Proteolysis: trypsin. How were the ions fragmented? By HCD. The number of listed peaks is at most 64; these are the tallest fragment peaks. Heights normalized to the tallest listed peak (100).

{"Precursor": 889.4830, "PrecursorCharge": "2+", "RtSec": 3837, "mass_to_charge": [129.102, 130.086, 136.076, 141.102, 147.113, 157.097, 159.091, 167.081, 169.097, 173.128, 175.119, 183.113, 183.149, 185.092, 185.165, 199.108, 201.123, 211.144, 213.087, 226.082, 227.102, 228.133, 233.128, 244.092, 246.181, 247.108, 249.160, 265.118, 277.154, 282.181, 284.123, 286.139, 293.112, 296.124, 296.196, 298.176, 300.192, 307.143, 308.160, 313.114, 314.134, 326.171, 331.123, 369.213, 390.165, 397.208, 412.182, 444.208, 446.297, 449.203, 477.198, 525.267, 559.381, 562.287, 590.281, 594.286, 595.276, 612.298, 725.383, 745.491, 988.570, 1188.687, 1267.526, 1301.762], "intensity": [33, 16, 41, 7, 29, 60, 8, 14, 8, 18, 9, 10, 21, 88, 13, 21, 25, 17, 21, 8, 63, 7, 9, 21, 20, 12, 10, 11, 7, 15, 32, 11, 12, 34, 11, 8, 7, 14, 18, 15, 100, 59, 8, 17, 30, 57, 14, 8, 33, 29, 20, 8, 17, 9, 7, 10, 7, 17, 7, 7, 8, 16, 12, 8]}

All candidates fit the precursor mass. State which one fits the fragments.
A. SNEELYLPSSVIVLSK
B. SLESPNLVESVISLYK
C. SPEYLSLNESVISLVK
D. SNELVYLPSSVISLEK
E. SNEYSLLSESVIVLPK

Answer: C
How many b and y ions does each candidate match? 5 for A, 2 for B, 11 for C, 3 for D and 2 for E.

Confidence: 0.99
Peak annotations: y1 +K 147.113 | y2 +V 246.181 | y4 +SL 446.297 | y5 +I 559.381 | y9 988.570 | y11 +SL 1188.687 | y12 +L 1301.762 | b2 +SP 185.092 | b3 +E 314.134 | b4 +Y 477.198 | b5 +L 590.281 | y1-18 129.102 | y1-17 130.086 | b2-18 167.081 | b3-18 296.124 | a2 157.097 | a3 286.139 | a4 449.203 | a5 562.287 | LS-28 internal 173.128 | LS-18 internal 183.113 | PE-28 internal 199.108 | LS internal 201.123 | NE-18 internal 226.082 | PE internal 227.102 | LN internal 228.133 | NE internal 244.092 | YL-28 internal 249.160 | EY-28 internal 265.118 | YL internal 277.154 | SVI-18 internal 282.181 | EY internal 293.112 | SVI internal 300.192 | NES-18 internal 313.114 | NES internal 331.123 | PEY internal 390.165 | SLNE internal 444.208 | Y immonium 136.076